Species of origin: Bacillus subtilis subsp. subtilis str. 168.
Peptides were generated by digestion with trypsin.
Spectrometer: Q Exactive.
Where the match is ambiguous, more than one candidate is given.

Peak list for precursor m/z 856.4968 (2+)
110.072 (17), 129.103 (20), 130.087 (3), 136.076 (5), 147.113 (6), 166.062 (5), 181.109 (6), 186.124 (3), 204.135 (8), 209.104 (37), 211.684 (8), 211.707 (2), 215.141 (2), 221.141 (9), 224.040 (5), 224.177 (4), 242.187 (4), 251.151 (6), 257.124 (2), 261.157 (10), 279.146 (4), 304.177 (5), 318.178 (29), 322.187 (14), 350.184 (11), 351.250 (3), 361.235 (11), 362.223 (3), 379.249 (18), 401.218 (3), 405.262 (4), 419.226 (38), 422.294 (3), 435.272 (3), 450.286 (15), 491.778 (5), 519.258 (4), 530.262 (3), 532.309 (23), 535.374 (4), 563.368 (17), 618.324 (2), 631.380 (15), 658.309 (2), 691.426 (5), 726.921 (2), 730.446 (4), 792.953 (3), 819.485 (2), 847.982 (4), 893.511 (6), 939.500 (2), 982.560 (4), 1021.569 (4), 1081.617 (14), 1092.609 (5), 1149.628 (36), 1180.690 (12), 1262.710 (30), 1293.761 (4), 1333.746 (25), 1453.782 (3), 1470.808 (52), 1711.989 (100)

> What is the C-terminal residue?
Lysine, K.

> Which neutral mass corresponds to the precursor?
A neutral mass of 1710.979 Da follows from (m/z − 1.00728) × 2.

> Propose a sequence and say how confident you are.
KIHALGAQYVVITGGGK
How sure: almost certain, 99%
Runners-up: n/a

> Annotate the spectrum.
y1 at 147.113 | y2 at 204.135 | y3 at 261.157 | y4 at 318.178 | y5 at 419.226 | y6 at 532.309 | y7 at 631.380 | y8 at 730.446 | y9 at 893.511 | y10 at 1021.569 | y11 at 1092.609 | y12 at 1149.628 | y13 at 1262.710 | y14 at 1333.746 | y15 at 1470.808 | b2 at 242.187 | b3 at 379.249 | b4 at 450.286 | b5 at 563.368 | b7 at 691.426 | b8 at 819.485 | b9^2 at 491.778 | b10 at 1081.617 | b11 at 1180.690 | b12 at 1293.761 | y1-18 at 129.103 | y1-17 at 130.087 | y2-18 at 186.124 | y5-18 at 401.218 | y15-17 at 1453.782 | b2-18 at 224.177 | b3-18 at 361.235 | b3-17 at 362.223 | a3 at 351.250 | a5 at 535.374 | parent-17^2 at 847.982 | parent at 1711.989 | internal-HA-28 at 181.109 | internal-HA at 209.104 | internal-IT at 215.141 | internal-IH at 251.151 | internal-GAQ at 257.124 | internal-IHA at 322.187 | internal-IHAL at 435.272 | immonium H at 110.072 | immonium Y at 136.076